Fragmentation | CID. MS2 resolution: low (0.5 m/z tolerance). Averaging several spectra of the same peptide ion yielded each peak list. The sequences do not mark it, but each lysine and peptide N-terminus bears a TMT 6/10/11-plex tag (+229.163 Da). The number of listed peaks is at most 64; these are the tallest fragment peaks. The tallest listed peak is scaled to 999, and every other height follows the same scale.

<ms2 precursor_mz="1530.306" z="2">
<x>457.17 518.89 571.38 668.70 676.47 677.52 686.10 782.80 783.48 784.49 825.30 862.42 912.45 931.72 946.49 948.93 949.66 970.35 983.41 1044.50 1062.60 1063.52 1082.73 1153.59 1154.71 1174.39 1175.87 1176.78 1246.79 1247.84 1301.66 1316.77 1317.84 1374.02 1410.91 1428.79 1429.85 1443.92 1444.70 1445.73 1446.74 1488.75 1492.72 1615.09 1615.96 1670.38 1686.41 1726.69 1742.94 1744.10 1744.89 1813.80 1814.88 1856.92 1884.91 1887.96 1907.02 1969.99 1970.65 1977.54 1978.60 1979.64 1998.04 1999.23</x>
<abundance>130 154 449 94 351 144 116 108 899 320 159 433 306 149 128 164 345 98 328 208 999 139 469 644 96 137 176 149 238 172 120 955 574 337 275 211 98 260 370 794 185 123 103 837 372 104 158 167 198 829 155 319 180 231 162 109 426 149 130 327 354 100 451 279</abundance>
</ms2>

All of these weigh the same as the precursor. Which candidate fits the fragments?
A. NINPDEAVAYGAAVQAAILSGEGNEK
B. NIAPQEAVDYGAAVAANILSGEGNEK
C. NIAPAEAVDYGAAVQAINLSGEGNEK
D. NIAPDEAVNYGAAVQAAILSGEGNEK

A fits best.

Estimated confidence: 0.99
Peak labels: [(457.17, "b2+"), (571.38, "b3+"), (676.47, "y4+"), (677.52, "y4+ isotope"), (783.48, "b5+"), (784.49, "b5+ isotope"), (862.42, "y6+"), (912.45, "b6+"), (949.66, "y7+"), (983.41, "b7+"), (1044.50, "y8-H2O+"), (1062.60, "y8+"), (1063.52, "y8+ isotope"), (1082.73, "b8+"), (1153.59, "b9+"), (1154.71, "b9+ isotope"), (1175.87, "y9+"), (1176.78, "y9+ isotope"), (1246.79, "y10+"), (1247.84, "y10+ isotope"), (1316.77, "b10+"), (1374.02, "b11+"), (1428.79, "y12-NH3+"), (1429.85, "y12-NH3+ isotope"), (1444.70, "b12+"), (1445.73, "y12+"), (1446.74, "y12+ isotope"), (1615.09, "b14+"), (1615.96, "y14+"), (1742.94, "b15+"), (1744.10, "y16+"), (1813.80, "b16+"), (1814.88, "b16+ isotope"), (1884.91, "b17+"), (1907.02, "y17+"), (1998.04, "b18+"), (1999.23, "b18+ isotope")]